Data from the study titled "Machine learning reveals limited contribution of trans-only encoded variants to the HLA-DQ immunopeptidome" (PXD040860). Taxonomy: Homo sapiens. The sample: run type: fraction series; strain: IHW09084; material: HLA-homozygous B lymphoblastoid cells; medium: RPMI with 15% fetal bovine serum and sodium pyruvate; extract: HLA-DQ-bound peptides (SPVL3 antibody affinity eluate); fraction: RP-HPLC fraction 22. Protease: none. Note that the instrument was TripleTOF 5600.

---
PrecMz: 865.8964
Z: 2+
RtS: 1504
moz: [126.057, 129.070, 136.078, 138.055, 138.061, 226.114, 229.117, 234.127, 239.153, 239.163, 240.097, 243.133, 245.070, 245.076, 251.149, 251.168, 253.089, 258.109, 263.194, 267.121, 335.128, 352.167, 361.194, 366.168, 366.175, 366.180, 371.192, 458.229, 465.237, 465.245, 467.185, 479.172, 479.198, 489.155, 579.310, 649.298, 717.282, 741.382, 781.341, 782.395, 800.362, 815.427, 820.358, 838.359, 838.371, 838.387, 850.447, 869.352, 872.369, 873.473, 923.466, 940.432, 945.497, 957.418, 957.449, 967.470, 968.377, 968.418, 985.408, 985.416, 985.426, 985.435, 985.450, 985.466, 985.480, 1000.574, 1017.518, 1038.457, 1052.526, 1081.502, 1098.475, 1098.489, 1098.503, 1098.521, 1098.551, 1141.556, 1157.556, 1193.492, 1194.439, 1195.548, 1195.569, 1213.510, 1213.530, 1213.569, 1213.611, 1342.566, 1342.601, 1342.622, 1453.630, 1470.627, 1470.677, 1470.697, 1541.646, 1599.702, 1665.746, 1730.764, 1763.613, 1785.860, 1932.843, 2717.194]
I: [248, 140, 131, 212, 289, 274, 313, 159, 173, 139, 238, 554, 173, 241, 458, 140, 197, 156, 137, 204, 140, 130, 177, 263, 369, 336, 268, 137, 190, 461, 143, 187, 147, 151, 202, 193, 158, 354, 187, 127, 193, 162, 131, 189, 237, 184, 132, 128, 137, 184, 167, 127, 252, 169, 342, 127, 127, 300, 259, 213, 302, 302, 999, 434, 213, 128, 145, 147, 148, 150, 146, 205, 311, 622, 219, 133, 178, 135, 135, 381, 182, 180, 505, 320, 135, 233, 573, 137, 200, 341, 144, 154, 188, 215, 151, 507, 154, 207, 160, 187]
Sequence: LHDVNSDGFLDEQEL, probability 99%
Formula: C74H111N19O29 | Intensity explained: 29% | Bond coverage: 11 of 14 | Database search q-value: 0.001 | Protein match: Nucleobindin-2 (NUCB2, P80303) | Location: 252-266 | Taxon: Homo sapiens | Precursor neutral mass: 1729.778 Da | Order not shown by the fragments: L1-H2, N5-D7
Assignments:
- 243.133: y(2)-18
- 251.149: b(2)
- 366.175: b(3)
- 371.192: y(3)-18
- 465.245: b(4)
- 649.298: b(6)-17
- 781.341: b(7)
- 800.362: b(14)^2
- 820.358: b(8)-18
- 838.371: b(8)
- 968.418: b(9)-17
- 985.435: b(9)
- 1081.502: b(10)-17
- 1098.521: b(10)
- 1195.548: b(11)-18
- 1213.530: b(11)
- 1342.601: b(12)
- 1453.630: b(13)-17
- 1470.627: b(13)
- 1599.702: b(14)